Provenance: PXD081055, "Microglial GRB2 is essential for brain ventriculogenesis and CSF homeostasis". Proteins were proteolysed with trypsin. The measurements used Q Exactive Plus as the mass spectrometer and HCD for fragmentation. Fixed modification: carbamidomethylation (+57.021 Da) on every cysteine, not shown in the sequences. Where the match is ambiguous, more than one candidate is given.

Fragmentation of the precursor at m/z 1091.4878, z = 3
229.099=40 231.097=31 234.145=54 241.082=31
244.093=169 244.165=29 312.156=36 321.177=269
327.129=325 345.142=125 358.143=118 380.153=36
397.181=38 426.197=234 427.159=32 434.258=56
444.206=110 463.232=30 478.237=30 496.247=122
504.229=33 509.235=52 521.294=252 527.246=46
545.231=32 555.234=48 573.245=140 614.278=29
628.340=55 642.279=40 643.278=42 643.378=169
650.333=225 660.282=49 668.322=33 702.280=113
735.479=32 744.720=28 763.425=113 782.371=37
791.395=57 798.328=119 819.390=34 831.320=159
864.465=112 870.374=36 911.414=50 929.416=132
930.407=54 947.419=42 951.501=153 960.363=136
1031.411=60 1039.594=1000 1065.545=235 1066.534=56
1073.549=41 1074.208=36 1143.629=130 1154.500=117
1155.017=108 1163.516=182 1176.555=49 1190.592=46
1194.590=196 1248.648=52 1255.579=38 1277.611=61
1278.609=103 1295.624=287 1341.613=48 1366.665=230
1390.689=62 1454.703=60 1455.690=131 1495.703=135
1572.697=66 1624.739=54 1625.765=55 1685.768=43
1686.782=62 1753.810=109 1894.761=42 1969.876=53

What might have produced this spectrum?
DQTVESSSLPMESQEEEATENSTLESLSSK
Estimated confidence: almost certain

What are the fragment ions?
234.145 [y2 +SK] | 321.177 [y3 +S] | 434.258 [y4 +L] | 521.294 [y5 +S] | 650.333 [y6 +E] | 763.425 [y7 +L] | 864.465 [y8 +T] | 951.501 [y9 +S] | 1065.545 [y10 +N] | 1194.590 [y11 +E] | 1295.624 [y12 +T] | 1366.665 [y13 +A] | 1495.703 [y14 +E] | 1624.739 [y15 +E] | 1753.810 [y16 +E] | 1163.516 [y21 2+] | 244.093 [b2 +DQ] | 345.142 [b3 +T] | 444.206 [b4 +V] | 573.245 [b5 +E] | 660.282 [b6 +S] | 947.419 [b9 +SSL] | 1176.555 [y11-H2O] | 1277.611 [y12-H2O] | 1278.609 [y12-NH3] | 1154.500 [y21-H2O 2+] | 1155.017 [y21-NH3 2+] | 1341.613 [y25-H2O 2+] | 327.129 [b3-H2O] | 426.197 [b4-H2O] | 555.234 [b5-H2O] | 642.279 [b6-H2O] | 929.416 [b9-H2O] | 930.407 [b9-NH3] | 229.099 [PM internal] | 231.097 [TE internal] | 358.143 [PME internal] | 702.280 [PMESQE internal]

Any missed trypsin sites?
None.

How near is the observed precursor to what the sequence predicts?
Taking 1091.4876 as the calculated m/z, the error equals +0.2 ppm.